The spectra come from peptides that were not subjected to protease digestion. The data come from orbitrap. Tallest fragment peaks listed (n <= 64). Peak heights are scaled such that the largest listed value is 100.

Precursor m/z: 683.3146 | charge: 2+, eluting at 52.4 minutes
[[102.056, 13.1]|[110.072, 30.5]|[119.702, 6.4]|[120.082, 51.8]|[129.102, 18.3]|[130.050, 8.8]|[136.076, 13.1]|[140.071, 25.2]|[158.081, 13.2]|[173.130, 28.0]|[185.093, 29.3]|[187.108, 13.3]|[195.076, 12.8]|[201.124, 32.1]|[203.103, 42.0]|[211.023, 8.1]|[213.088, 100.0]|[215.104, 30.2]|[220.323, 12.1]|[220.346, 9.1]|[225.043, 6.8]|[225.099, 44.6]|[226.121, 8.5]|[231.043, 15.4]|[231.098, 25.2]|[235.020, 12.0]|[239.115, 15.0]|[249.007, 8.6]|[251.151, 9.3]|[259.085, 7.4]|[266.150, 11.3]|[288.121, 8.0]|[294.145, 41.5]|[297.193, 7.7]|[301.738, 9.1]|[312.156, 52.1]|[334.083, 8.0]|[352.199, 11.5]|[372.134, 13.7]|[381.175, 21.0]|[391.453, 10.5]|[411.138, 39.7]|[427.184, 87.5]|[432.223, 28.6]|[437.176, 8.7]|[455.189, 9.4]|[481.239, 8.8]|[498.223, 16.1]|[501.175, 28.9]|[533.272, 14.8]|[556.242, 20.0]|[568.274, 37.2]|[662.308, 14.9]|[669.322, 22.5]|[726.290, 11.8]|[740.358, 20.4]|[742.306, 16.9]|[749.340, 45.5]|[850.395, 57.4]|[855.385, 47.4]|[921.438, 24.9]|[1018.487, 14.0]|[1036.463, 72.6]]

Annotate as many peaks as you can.
- 432.223: y3 +HIY
- 533.272: y4 +T
- 662.308: y5 +E
- 749.340: y6 +S
- 850.395: y7 +T
- 921.438: y8 +A
- 1036.463: y9 +D
- 568.274: y10^2 +V
- 231.098: b2 +ET
- 213.088: b2-18
- 312.156: b3-18
- 427.184: b4-18
- 498.223: b5-18
- 102.056: a1
- 203.103: a2
- 173.130: int. TV-28
- 187.108: int. VD-28
- 201.124: int. TV
- 215.104: int. VD
- 239.115: int. TH
- 251.151: int. HI
- 288.121: int. DAT
- 352.199: int. THI
- 455.189: int. SETH
- 481.239: int. ETHI
- 110.072: Imm-H
- 136.076: Imm-Y

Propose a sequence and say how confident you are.
- ETVDATSETHIY - high